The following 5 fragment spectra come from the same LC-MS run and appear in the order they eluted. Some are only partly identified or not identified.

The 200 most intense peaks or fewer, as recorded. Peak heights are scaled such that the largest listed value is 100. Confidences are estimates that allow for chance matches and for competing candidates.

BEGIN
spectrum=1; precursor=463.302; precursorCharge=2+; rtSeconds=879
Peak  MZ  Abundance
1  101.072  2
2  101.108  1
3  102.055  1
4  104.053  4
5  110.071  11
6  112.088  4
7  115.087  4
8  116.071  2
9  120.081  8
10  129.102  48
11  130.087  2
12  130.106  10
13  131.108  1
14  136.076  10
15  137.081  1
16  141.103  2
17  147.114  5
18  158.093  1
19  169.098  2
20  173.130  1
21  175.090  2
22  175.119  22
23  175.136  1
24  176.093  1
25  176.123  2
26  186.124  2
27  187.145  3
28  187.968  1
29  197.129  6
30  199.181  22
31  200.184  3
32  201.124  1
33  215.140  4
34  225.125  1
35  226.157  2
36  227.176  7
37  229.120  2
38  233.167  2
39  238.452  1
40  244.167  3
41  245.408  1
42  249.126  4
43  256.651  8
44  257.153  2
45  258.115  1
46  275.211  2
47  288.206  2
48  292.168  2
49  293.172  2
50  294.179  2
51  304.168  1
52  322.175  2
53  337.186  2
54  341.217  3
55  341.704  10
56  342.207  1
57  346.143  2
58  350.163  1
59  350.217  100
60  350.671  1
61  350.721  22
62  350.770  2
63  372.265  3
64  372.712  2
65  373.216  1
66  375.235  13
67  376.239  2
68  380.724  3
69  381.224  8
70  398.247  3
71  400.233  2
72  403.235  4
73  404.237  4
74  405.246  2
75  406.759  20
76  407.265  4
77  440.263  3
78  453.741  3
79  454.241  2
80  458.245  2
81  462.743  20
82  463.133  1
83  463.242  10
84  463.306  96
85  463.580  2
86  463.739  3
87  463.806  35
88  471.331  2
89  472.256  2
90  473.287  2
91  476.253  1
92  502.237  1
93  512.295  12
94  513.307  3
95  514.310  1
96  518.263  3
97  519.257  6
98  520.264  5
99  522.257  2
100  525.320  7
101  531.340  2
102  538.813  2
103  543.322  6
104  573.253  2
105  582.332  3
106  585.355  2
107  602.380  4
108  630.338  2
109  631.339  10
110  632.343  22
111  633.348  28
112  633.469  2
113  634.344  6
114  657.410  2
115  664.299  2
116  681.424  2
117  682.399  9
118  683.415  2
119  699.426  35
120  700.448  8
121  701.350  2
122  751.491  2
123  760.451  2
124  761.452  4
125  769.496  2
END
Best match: ILPASLRR
ID confidence: medium, 70%
Neutral mass: 924.589 Da
Fragment matches: 350.22 -> y6^2, 699.43 -> y6, 350.72 -> y6^2 13C, 199.18 -> a2, 175.12 -> y1, 406.76 -> y7^2, 341.70 -> y6-17^2, 682.40 -> y6-17, 227.18 -> b2, 112.09 -> imm R-17, 602.38 -> y5, 398.25 -> y7-17^2, 200.18 -> a2 13C, 531.34 -> y4, 751.49 -> b7, 141.10 -> internal-PA-28, 176.12 -> y1 13C, 169.10 -> internal-PA, 681.42 -> y6-18, 173.13 -> internal-SL-28, 158.09 -> y1-17, 342.21 -> y6-17^2 13C, 201.12 -> internal-SL

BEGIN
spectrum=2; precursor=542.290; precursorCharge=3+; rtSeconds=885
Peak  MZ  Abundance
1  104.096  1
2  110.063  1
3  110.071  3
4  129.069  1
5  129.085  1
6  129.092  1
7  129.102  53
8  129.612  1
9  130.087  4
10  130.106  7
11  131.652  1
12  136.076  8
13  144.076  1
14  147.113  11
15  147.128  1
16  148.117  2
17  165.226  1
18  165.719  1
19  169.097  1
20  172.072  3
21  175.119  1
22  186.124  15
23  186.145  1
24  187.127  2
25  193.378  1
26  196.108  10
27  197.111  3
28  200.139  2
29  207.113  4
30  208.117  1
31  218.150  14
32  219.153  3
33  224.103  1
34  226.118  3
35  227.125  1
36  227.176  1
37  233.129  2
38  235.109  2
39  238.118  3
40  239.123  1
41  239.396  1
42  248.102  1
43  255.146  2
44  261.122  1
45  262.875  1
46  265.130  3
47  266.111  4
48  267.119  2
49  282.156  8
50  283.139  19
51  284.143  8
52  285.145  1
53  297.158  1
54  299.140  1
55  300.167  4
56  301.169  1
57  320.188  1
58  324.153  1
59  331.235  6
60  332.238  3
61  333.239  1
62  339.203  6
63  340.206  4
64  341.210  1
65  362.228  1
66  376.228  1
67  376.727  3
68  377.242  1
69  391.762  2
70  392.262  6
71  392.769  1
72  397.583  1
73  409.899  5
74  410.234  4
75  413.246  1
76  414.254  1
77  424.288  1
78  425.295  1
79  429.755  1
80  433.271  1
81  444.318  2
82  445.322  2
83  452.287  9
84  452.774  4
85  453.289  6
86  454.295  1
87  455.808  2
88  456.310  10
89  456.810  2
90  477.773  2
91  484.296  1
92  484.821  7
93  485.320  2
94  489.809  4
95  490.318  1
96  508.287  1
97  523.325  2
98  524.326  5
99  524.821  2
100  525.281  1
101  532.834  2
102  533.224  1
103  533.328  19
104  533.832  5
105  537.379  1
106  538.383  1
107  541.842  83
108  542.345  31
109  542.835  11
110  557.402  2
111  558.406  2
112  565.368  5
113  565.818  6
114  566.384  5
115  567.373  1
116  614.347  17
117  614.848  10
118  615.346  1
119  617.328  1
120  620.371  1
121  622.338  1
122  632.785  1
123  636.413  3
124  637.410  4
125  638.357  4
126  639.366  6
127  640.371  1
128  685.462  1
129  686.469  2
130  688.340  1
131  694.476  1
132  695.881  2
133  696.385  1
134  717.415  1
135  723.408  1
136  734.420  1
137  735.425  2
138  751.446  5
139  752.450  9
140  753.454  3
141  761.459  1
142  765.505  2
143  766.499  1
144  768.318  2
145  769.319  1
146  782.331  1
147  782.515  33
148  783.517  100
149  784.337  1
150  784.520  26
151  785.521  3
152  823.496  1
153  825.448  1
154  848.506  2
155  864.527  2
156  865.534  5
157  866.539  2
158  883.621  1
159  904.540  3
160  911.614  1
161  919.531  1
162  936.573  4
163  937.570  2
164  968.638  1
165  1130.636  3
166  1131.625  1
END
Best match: AYYPPEPYKGKGVR
ID confidence: medium, 65%
Neutral mass: 1623.848 Da
Fragment matches: 614.35 -> y11^2, 614.85 -> y11^2 13C, 136.08 -> imm Y, 565.82 -> y10^2, 409.90 -> y11^3, 207.11 -> a2, 452.77 -> y8^2, 410.23 -> y11^3 13C, 1130.64 -> y10, 904.54 -> y8, 235.11 -> b2, 695.88 -> y12^2, 615.35 -> y11^2 13C2, 175.12 -> y1, 508.29 -> y9-18^2, 129.09 -> y2-17^2, 696.39 -> y12^2 13C, 208.12 -> a2 13C
Further peaks fit a co-eluting peptide: NGKPQLIIAK, charge 2, m/z 541.34; its peaks: 147.11 -> y1, 172.07 -> b2, 218.15 -> y2, 300.17 -> b3, 331.24 -> y3, 444.32 -> y4, 525.28 -> b5, 557.40 -> y5, 685.46 -> y6, 751.45 -> b7, 782.52 -> y7

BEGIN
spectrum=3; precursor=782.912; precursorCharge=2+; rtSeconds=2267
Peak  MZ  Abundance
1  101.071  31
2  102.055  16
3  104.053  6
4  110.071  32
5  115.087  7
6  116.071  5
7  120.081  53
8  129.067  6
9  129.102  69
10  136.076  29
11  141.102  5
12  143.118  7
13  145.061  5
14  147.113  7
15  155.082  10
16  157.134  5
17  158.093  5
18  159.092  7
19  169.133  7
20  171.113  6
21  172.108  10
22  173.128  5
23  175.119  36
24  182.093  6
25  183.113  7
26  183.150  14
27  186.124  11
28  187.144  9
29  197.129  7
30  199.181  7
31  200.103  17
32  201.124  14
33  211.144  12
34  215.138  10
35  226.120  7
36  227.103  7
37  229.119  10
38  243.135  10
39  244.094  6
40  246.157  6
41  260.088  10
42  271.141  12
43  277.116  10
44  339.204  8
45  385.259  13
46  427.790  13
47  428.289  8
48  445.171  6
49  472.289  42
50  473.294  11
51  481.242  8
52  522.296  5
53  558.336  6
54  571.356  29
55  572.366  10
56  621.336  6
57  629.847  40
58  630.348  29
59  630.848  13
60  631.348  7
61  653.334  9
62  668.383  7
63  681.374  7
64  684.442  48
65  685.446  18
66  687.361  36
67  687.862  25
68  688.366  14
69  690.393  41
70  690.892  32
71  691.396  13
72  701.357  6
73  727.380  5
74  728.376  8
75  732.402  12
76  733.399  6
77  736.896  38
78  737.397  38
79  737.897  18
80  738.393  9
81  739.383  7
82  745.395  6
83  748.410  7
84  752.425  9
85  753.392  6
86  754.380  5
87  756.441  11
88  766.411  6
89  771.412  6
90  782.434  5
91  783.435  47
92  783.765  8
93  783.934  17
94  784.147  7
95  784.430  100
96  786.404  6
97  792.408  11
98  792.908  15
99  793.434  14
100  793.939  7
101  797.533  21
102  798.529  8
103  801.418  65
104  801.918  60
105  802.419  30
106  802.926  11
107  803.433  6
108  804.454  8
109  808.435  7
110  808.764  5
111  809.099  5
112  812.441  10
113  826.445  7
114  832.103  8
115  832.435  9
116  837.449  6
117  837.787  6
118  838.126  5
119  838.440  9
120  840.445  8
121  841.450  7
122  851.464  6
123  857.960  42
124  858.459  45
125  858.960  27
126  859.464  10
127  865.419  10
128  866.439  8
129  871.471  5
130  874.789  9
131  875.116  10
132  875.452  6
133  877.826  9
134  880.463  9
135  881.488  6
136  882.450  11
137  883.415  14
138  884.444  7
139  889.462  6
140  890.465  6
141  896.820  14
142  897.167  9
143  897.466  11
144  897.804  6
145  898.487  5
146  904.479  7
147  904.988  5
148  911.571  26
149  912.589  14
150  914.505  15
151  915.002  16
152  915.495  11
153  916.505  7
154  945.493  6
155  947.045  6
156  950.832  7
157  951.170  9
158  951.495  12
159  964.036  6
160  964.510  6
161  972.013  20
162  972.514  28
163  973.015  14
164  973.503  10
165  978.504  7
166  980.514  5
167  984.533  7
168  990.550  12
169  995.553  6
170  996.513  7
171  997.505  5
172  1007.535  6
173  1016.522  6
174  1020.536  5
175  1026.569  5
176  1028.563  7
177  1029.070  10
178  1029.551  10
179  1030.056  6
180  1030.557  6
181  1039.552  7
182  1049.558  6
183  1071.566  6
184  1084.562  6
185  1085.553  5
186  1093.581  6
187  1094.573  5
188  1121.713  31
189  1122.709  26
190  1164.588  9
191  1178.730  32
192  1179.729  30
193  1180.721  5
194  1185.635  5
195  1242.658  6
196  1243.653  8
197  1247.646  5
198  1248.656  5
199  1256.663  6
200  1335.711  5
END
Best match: no reliable match
Neutral mass: 1563.809 Da
Several fragments fit a peptide of similar m/z: SGDQGPLNIIVSPLR, charge 2, m/z 783.44; its peaks: 145.06 -> b2, 175.12 -> y1, 260.09 -> b3, 385.26 -> y3, 445.17 -> b5, 472.29 -> y4, 571.36 -> y5, 684.44 -> y6, 911.57 -> y8, 1178.73 -> y11

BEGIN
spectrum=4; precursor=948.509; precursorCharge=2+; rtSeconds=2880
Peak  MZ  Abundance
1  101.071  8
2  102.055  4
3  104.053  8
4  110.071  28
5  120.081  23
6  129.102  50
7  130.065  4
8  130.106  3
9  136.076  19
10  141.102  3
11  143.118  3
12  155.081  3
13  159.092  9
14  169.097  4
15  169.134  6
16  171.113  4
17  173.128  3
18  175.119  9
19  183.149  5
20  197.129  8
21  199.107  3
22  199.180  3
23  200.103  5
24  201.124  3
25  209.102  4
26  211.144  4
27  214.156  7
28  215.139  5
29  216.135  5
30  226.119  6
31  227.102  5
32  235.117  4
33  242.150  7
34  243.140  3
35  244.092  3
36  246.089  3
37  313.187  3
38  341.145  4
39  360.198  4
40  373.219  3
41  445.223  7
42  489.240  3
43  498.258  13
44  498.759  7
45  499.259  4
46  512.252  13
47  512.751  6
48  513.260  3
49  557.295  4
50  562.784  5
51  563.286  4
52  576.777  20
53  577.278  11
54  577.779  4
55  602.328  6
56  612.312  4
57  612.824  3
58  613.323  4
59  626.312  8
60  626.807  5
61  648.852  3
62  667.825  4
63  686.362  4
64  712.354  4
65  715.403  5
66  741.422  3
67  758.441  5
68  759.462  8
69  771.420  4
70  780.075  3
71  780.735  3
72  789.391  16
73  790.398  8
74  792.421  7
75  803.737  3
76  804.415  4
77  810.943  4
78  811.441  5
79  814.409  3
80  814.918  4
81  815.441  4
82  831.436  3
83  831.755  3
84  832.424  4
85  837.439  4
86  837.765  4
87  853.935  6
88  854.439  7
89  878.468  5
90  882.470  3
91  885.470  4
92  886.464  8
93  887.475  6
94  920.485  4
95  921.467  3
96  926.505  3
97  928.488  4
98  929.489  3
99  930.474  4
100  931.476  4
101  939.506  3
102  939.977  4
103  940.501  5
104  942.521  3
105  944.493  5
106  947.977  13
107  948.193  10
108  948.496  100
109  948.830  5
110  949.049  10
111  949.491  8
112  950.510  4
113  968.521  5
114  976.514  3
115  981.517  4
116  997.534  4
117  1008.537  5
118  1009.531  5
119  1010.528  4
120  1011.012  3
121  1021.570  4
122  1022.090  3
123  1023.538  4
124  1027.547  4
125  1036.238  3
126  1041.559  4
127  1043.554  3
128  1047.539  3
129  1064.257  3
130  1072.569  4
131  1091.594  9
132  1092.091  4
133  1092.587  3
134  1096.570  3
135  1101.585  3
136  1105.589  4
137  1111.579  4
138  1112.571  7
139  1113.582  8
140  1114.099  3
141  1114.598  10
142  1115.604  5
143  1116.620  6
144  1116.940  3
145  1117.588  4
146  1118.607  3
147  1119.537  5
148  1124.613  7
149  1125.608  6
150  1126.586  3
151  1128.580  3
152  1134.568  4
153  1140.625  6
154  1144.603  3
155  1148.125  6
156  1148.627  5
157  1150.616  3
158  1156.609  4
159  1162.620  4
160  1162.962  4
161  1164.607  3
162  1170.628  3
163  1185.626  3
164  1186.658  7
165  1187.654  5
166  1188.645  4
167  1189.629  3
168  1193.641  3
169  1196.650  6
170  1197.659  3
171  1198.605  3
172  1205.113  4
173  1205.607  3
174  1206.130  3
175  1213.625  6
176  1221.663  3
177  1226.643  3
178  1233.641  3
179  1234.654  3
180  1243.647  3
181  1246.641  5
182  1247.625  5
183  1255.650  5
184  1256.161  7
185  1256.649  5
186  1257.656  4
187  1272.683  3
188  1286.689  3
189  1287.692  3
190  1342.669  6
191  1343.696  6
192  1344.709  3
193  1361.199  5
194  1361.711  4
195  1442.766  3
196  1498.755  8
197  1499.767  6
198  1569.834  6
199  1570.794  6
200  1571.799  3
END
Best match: no peptide assigned
Neutral mass: 1895.003 Da

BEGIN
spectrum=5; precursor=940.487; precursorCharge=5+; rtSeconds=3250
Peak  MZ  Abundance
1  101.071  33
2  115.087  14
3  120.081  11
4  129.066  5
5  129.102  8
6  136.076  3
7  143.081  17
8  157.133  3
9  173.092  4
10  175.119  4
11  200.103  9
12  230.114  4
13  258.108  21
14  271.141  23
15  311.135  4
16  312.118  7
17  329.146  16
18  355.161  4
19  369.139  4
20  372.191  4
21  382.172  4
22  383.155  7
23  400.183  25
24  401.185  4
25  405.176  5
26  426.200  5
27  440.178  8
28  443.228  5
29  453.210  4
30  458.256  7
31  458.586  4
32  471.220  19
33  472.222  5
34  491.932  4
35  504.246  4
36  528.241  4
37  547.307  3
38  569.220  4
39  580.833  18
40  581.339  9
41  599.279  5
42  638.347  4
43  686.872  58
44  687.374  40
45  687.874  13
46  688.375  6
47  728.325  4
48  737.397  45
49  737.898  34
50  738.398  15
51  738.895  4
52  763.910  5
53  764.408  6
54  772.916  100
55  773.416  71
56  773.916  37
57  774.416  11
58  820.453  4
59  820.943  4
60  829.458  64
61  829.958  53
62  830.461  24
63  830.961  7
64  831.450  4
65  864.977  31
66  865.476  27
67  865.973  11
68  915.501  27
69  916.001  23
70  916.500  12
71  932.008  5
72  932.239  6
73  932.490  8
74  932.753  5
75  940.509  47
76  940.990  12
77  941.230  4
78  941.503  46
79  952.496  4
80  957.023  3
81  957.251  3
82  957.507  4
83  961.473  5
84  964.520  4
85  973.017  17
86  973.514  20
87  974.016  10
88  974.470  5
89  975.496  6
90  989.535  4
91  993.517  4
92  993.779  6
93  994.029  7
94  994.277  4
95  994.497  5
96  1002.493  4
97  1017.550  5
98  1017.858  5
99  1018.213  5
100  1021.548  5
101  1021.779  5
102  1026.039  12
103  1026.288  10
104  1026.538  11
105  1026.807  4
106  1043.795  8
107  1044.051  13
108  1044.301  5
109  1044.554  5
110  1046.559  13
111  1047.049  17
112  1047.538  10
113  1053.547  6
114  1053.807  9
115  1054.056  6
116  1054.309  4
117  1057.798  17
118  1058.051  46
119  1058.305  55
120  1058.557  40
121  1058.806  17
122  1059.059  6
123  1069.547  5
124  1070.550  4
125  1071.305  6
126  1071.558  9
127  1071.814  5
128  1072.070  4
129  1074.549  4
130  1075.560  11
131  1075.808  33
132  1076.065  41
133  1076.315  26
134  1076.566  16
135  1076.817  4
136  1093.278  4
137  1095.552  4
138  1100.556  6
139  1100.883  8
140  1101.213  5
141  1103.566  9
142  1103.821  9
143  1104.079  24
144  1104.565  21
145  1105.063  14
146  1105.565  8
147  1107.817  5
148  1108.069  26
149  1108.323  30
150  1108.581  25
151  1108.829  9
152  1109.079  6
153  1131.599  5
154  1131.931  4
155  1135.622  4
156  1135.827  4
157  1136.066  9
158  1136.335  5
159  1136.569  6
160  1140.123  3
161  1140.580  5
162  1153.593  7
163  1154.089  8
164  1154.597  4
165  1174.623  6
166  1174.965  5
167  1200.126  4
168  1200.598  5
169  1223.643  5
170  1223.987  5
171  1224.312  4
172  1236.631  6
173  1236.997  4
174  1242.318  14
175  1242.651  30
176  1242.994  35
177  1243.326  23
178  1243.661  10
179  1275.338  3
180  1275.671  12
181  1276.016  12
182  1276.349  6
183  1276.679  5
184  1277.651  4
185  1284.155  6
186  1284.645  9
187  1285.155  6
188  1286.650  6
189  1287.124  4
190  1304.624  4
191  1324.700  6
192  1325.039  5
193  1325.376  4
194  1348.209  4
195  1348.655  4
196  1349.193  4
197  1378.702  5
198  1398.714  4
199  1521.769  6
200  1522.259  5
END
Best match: no reliable match
Neutral mass: 4697.399 Da

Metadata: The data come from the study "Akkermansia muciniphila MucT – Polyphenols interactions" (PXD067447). The sample analysed here came from Akkermansia muciniphila ATCC BAA-835. Experimental condition: strain: MucT (ATCC BAA-835); material: cells; medium: basal medium; treatment: vehicle control; time: 21 h. Proteins were digested with trypsin. Peptides were fragmented with HCD and the spectra were recorded on Orbitrap Exploris 480.